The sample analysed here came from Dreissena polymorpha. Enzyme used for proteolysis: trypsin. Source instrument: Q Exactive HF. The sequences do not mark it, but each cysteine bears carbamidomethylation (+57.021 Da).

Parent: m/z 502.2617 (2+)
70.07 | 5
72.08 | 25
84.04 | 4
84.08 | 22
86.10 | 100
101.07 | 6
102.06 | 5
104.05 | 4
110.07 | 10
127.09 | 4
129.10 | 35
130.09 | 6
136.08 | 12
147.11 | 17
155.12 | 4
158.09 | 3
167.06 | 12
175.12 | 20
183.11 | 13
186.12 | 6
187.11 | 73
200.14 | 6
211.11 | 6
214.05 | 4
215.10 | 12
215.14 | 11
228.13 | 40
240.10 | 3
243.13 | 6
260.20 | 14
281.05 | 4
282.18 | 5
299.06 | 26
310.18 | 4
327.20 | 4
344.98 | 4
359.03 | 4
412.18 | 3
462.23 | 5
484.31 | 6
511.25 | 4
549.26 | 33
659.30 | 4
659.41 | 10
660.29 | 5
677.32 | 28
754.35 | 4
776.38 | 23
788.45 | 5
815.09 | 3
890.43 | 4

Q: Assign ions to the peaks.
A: 72.08 = Imm-V, 84.04 = Imm-E-H2O, 86.10 = Imm-L/I, 101.07 = Imm-Q, 102.06 = Imm-E, 158.09 = y1-NH3+, 175.12 = y1+, 200.14 = a2+, 211.11 = b2-NH3+, 228.13 = b2+, 310.18 = b3-NH3+, 327.20 = b3+, 462.23 = y4+, 549.26 = y5+, 660.29 = y6-NH3+, 677.32 = y6+, 776.38 = y7+, 890.43 = y8+

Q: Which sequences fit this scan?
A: LNVQSGTER, probability 99%

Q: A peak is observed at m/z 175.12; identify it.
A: mz=175.12; ion=y1+; description=the last residue (R), charge 1+